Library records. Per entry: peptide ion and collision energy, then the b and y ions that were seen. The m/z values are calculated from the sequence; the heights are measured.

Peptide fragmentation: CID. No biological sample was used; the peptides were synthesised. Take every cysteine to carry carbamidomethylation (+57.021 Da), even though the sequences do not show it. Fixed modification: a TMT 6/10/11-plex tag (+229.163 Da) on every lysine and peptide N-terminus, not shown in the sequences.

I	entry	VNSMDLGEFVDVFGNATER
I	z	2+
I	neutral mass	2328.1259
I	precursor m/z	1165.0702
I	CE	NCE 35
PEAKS
329.239  30 (b_1)
405.209  10 (y_3)
443.282  50 (b_2)
476.246  40 (y_4)
530.314  80 (b_3)
590.289  40 (y_5)
647.311  100 (y_6)
661.354  70 (b_4)
720.841  20 (y_13++)
776.381  980 (b_5)
777.383  260 (y_14++)
794.379  160 (y_7)
889.465  180 (b_6)
893.448  1000 (y_8)
943.933  30 (y_17++)
946.487  120 (b_7)
1000.955  20 (y_18++)
1008.474  180 (y_9)
1075.529  280 (b_8)
1107.543  120 (y_10)
1222.598  150 (b_9)
1254.611  280 (y_11)
1321.666  140 (b_10)
1383.654  70 (y_12)
1436.693  580 (b_11)
1440.675  240 (y_13)
1535.761  140 (b_12)
1553.759  670 (y_14)
1668.786  80 (y_15)
1682.830  60 (b_13)
1739.851  10 (b_14)
1799.827  40 (y_16)
1853.894  20 (b_15)
1886.859  30 (y_17)
1924.931  10 (b_16)
$$$$

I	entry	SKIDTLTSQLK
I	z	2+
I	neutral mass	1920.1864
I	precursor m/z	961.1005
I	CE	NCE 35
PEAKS
317.202  20 (b_1)
376.276  230 (y_1)
403.253  10 (y_5++)
489.360  150 (y_2)
558.855  10 (b_6++)
609.379  20 (b_7++)
617.418  70 (y_3)
624.374  10 (y_9++)
652.895  20 (b_8++)
674.460  150 (b_2)
704.450  150 (y_4)
716.924  120 (b_9++)
773.466  70 (b_10++)
787.544  130 (b_3)
803.003  310 (y_10++)
805.498  250 (y_5)
902.571  1000 (b_4)
918.582  120 (y_6)
1003.619  100 (b_5)
1019.630  770 (y_7)
1116.703  150 (b_6)
1134.657  190 (y_8)
1217.751  70 (b_7)
1247.741  130 (y_9)
1304.783  40 (b_8)
1432.841  130 (b_9)
1545.925  130 (b_10)
1604.999  20 (y_10)
$$$$

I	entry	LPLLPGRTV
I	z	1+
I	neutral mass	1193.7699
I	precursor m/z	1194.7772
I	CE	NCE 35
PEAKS
343.254  90 (b_1)
440.307  50 (b_2)
529.309  160 (y_5)
553.391  360 (b_3)
642.393  100 (y_6)
666.475  1000 (b_4)
755.477  10 (y_7)
763.528  20 (b_5)
820.549  30 (b_6)
852.530  340 (y_8)
976.651  330 (b_7)
1077.698  230 (b_8)
$$$$